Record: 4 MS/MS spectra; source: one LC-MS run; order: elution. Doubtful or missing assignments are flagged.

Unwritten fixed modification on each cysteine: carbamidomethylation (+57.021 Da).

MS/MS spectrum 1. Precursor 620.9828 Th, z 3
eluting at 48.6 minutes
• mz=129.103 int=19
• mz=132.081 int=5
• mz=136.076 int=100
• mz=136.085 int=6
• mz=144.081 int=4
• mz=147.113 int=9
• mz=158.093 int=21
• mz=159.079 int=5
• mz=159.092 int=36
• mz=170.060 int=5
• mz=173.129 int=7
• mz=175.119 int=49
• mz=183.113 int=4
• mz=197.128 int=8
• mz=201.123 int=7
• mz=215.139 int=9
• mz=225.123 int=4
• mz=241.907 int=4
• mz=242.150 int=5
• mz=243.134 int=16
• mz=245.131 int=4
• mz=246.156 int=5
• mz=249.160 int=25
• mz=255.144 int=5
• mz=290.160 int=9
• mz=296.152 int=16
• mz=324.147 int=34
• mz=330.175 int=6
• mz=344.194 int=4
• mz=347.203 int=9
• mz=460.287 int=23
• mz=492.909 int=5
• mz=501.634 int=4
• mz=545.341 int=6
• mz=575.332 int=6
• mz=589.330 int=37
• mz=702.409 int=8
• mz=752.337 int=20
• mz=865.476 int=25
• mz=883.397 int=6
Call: HWLEGEMLYLELTAR
Probability correct: 0.99
Chemical formula: C85H129N21O24S
Species: Homo sapiens
Ion assignments: 136.076 imm(Y), 158.093 y1-NH3, 159.092 imm(W), 175.119 y1, 197.128 LT-H2O internal, 215.139 LT internal, 225.123 LE-H2O internal, 243.134 LE internal, 245.131 ML internal, 246.156 y2, 296.152 a2, 324.147 b2, 330.175 y3-NH3, 347.203 y3, 460.287 y4, 589.330 y5, 702.409 y6, 752.337 b6, 865.476 y7

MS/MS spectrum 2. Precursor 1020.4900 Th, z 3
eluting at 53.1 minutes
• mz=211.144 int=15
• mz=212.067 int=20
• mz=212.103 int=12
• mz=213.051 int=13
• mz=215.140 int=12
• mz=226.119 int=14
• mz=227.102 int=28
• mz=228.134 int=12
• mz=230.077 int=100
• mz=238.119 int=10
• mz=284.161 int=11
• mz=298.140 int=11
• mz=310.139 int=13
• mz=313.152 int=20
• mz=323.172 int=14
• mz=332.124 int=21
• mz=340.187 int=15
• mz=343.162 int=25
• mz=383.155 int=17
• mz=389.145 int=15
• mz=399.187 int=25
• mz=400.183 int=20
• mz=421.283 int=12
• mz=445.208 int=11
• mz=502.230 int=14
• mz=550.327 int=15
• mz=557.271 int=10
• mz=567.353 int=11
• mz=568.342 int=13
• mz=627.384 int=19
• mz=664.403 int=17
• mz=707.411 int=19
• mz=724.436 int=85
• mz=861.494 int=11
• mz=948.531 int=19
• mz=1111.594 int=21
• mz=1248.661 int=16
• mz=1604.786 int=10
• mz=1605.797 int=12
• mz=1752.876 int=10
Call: DNLGFPVSDWLFSM(ox)WHYSHPPLLER
Probability correct: 0.90
Chemical formula: C144H199N35O38S
Species: Homo sapiens
Ion assignments: 211.144 PL internal, 212.067 b2-H2O, 213.051 b2-NH3, 228.134 NL internal, 230.077 b2, 284.161 PVS internal, 343.162 b3, 383.155 b4-NH3, 389.145 SDW internal, 399.187 PVSD internal, 400.183 b4, 421.283 PPLL internal, 502.230 SDWL internal, 550.327 PPLLE internal, 627.384 y5, 707.411 y6-NH3, 724.436 y6, 861.494 y7, 948.531 y8, 1111.594 y9, 1248.661 y10

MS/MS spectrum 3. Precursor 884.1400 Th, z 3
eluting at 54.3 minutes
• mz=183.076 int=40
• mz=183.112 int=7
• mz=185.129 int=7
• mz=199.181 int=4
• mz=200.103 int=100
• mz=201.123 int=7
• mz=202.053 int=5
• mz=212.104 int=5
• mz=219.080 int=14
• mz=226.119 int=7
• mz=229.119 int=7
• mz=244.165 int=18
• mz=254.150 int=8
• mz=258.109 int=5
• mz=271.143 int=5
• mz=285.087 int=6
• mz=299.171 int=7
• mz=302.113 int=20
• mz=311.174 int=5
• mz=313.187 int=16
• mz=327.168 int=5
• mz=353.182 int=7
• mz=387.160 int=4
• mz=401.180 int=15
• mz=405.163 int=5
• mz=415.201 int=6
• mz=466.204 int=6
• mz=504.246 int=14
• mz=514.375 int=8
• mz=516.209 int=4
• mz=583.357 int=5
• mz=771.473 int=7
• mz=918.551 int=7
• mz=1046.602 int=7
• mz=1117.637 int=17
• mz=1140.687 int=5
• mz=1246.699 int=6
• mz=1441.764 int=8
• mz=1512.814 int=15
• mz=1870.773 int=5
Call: AQIAQVWDLIAGHEAQFGAELLLR as its M+1 isotope
Probability correct: 0.60
Next best: AQIAQ(deam)VWDLIAGHEAQFGAELLLR - 0.30
The 1 Da shift has two readings: isotope or deamidation.
Species: Homo sapiens
Ion assignments, taking the likeliest candidate: 183.076 b2-NH3, 185.129 IA internal, 200.103 b2, 201.123 DL-CO internal, 229.119 DL internal, 258.109 GAE internal, 299.171 AQV internal, 302.113 WD internal, 313.187 b3, 401.180 VWD internal, 415.201 WDL internal, 466.204 HEAQ internal, 514.375 y4, 771.473 y7, 918.551 y8, 1046.602 y9, 1117.637 y10

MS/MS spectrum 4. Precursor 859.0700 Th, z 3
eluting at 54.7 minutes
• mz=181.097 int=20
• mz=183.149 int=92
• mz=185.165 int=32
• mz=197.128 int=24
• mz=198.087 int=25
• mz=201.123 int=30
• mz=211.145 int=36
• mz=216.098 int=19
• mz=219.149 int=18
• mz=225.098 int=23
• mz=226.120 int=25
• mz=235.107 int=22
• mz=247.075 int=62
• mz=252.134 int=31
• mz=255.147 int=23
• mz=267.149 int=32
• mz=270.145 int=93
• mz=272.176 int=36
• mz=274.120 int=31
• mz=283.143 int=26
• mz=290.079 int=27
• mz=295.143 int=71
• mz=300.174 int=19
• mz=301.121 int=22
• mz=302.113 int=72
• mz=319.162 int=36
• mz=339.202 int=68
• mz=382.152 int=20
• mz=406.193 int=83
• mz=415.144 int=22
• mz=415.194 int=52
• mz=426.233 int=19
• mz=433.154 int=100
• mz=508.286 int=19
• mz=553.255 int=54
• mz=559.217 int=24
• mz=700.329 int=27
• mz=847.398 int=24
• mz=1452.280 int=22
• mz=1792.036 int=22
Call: MDWLVPATCEPIQSVFFFSGDK as its M+1 isotope
Probability correct: 0.55
Next best: MDWLVPATCEPIQ(deam)SVFFFSGDK - 0.35
The 1 Da shift has two readings: isotope or deamidation.
Species: Homo sapiens
Ion assignments, taking the likeliest candidate: 247.075 b2, 252.134 PAT-H2O internal, 270.145 PAT internal, 319.162 y3, 339.202 PIQ internal, 406.193 y4, 415.144 b3-H2O, 415.194 y7-H2O^2, 426.233 PIQS internal, 433.154 b3, 559.217 PATCE internal, 700.329 y6, 847.398 y7

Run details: The sample material stems from Homo sapiens. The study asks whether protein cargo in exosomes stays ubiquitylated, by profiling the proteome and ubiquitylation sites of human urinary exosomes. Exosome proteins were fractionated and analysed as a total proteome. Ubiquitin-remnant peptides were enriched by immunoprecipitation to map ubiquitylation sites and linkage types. Recorded for this sample: material: urinary exosomes. The digestion used trypsin. Note that fragmentation was by HCD.